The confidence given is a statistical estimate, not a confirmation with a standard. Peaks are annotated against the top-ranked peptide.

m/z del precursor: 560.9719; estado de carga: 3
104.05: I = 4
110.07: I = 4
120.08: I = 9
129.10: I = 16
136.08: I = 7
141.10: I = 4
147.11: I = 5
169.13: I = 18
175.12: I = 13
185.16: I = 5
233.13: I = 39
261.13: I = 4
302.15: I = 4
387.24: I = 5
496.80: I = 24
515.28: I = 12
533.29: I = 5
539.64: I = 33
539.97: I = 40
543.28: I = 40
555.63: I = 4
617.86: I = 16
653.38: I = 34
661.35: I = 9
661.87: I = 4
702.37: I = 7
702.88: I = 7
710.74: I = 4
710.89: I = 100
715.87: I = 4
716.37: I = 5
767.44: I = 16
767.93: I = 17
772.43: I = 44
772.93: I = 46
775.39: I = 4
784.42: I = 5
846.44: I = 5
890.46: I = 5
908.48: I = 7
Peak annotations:
175.12 → y1 +R
496.80 → y7²⁺
617.86 → y9²⁺ +LE
653.38 → y10²⁺ +A
710.89 → y11²⁺ +D
767.44 → y12²⁺ +I
261.13 → b2 +M(+15.99)I
233.13 → a2
539.64 → precursor-CH4SO³⁺
104.05 → imm. M
136.08 → imm. Y
539.97 → precursor-CH4SO³⁺+i
767.93 → y12²⁺+i
Peptide: M(+15.99)IDALEYRAWKLR
Conf.: 99%
Formula: C76H121N21O20S | Monoisotopic mass: 1679.8817 Da | Precursor mass error: +7.2 ppm | Share of listed intensity explained: 55% | Bonds covered: 6 of 12 | Protein match: Carbon monoxide dehydrogenase (DEACI_1305, A0A8S0WZ83)

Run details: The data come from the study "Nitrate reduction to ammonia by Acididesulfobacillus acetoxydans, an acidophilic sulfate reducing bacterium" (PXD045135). In terms of species, the sample is from Acididesulfobacillus acetoxydans. Sample details: strain: DSM 29876; material: cells; medium: anoxic basal medium with glycerol and yeast extract; time: mid-exponential phase; treatment: sulfate as electron acceptor (20 mM sulfate). Digest: trypsin. Fragment spectra were generated by HCD and measured on Orbitrap Exploris 480.